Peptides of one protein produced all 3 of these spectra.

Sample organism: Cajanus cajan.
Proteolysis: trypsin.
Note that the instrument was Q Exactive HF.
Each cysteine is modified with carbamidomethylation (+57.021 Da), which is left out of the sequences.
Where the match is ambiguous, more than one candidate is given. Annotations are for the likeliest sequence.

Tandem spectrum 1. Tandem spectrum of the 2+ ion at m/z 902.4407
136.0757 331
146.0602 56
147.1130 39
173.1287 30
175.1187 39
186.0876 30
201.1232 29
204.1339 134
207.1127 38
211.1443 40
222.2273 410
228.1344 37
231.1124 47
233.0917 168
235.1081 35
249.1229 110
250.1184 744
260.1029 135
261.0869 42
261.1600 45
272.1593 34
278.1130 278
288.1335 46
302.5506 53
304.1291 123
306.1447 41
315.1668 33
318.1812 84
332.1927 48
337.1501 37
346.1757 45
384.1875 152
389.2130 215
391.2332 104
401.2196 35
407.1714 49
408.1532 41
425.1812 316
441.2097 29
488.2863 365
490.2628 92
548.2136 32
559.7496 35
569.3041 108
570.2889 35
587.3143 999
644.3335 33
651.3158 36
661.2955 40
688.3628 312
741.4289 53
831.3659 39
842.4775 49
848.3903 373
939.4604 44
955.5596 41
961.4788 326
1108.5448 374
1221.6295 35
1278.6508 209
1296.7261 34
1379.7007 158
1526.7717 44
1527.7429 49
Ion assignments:
| m/z | ion |
|---|---|
| 147.1130 | y1 +K |
| 204.1339 | y2 +G |
| 332.1927 | y3 +Q |
| 389.2130 | y4 +G |
| 490.2628 | y5 +T |
| 587.3143 | y6 +P |
| 688.3628 | y7 +T |
| 848.3903 | y8 +C |
| 961.4788 | y9 +L |
| 1108.5448 | y10 +F |
| 1221.6295 | y11 +L |
| 1278.6508 | y12 +G |
| 1379.7007 | y13 +T |
| 1526.7717 | y14 +F |
| 278.1130 | b2 +NY |
| 425.1812 | b3 +F |
| 315.1668 | y3-NH3 |
| 569.3041 | y6-H2O |
| 570.2889 | y6-NH3 |
| 831.3659 | y8-NH3 |
| 260.1029 | b2-H2O |
| 261.0869 | b2-NH3 |
| 407.1714 | b3-H2O |
| 408.1532 | b3-NH3 |
| 939.4604 | b8-NH3 |
| 250.1184 | a2 |
| 186.0876 | internal-GQ |
| 231.1124 | internal-FT-H2O |
| 249.1229 | internal-FT |
| 261.1600 | internal-LF |
| 272.1593 | internal-TGL |
| 288.1335 | internal-FTG-H2O |
| 306.1447 | internal-FTG |
| 318.1812 | internal-GLF |
| 384.1875 | internal-PTGQ |
| 441.2097 | internal-PTGQG |
| 136.0757 | Imm-Y |
Candidates:
  NYFTGLFLCTPTGQGK: 99%

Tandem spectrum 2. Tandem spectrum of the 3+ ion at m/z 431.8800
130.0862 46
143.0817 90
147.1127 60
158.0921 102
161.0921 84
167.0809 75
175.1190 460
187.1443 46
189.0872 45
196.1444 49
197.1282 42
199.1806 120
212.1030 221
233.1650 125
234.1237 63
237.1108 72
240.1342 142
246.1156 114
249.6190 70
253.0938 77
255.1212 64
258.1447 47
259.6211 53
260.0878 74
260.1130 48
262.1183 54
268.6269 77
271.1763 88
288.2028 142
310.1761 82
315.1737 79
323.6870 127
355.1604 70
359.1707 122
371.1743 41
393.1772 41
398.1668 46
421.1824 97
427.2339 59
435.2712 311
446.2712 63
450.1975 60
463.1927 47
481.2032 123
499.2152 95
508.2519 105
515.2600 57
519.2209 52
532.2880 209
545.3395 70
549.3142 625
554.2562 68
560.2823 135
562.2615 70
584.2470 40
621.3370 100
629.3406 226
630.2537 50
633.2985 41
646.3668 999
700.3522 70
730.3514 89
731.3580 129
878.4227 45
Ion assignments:
| m/z | ion |
|---|---|
| 175.1190 | y1 +R |
| 288.2028 | y2 +L |
| 435.2712 | y3 +F |
| 549.3142 | y4 +N |
| 646.3668 | y5 +P |
| 323.6870 | y5^2 |
| 258.1447 | b2 +EK |
| 158.0921 | y1-NH3 |
| 271.1763 | y2-NH3 |
| 532.2880 | y4-NH3 |
| 629.3406 | y5-NH3 |
| 315.1737 | y5-NH3^2 |
| 240.1342 | b2-H2O |
| 355.1604 | b3-H2O |
| 499.2152 | b5-H2O |
| 630.2537 | b6-H2O |
| 421.1824 | b8-H2O^2 |
| 212.1030 | internal-PN |
| 234.1237 | internal-NF-CO |
| 260.0878 | internal-DGS |
| 262.1183 | internal-NF |
| 359.1707 | internal-PNF |
Candidates:
  EKDGSMPNFLR: 99%

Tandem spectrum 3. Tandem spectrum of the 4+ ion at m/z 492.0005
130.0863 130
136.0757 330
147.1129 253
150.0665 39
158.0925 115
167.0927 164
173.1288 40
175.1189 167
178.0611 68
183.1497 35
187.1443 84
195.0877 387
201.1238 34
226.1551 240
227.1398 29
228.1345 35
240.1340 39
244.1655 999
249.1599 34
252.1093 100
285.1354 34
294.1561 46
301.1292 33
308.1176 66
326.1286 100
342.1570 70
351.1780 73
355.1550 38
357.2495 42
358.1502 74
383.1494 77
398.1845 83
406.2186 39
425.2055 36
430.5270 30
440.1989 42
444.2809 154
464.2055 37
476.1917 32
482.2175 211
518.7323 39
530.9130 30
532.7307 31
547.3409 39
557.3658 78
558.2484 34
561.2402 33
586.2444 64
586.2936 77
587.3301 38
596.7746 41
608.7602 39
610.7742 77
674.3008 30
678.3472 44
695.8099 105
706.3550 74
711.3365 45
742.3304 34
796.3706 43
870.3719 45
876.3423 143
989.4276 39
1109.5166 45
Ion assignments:
| m/z | ion |
|---|---|
| 147.1129 | y1 +K |
| 244.1655 | y2 +P |
| 357.2495 | y3 +L |
| 444.2809 | y4 +S |
| 557.3658 | y5 +I |
| 294.1561 | b3 +VGH |
| 351.1780 | b4 +G |
| 482.2175 | b5 +M |
| 742.3304 | b7 +PY |
| 440.1989 | b8^2 +H |
| 610.7742 | b11^2 +FGH |
| 130.0863 | y1-NH3 |
| 226.1551 | y2-H2O |
| 227.1398 | y2-NH3 |
| 464.2055 | b5-H2O |
| 695.8099 | b13-H2O^2 |
| 167.0927 | internal-GH-CO |
| 173.1288 | internal-IS-CO |
| 195.0877 | internal-GH |
| 201.1238 | internal-IS |
| 252.1093 | internal-GHG |
| 285.1354 | internal-HF |
| 301.1292 | internal-YH |
| 326.1286 | internal-HGM |
| 342.1570 | internal-HFG |
| 383.1494 | internal-GHGM |
| 398.1845 | internal-PYH |
| 136.0757 | Imm-Y |
Candidates:
  VGHGMPYHFGHSTISLPK: 99%

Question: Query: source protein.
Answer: Rieske domain-containing protein (KK1_034286, A0A151RNW1).

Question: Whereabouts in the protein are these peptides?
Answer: EKDGSMPNFLR (280-290), NYFTGLFLCTPTGQGK (311-326), VGHGMPYHFGHSTISLPK (403-420).

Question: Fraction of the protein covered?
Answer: Coverage by residue: 45 of 537 (8%).